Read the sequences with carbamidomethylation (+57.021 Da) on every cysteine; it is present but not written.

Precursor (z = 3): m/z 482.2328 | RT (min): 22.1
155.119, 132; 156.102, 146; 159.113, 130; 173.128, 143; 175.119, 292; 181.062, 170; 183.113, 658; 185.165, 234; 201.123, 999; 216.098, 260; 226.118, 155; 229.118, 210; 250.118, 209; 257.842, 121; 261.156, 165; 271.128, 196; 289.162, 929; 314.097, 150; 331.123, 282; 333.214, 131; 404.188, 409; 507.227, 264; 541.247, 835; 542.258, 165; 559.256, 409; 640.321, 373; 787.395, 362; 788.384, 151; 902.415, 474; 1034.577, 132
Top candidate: EVVSQDFVHDNR (confident)
Modifications: none; Formula: C61H93N19O22; Precursor error: +1.6 ppm; Intensity explained: 68%; Peptide ends: one end was not made by the enzyme; Order not shown by the fragments: E1-V2, S4-Q5
Annotated peaks: 175.119: y1, 289.162: y2, 404.188: y3, 541.247: y4, 271.128: y4^2, 640.321: y5, 787.395: y6, 902.415: y7, 559.256: y9^2, 229.118: b2, 507.227: y8-17^2, 201.123: a2, 216.098: internal SQ, 331.123: internal SQD

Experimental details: Recorded for this sample: organism: Plasmodium falciparum. Enzymatic digestion was performed using trypsin. Spectra were acquired by HCD fragmentation.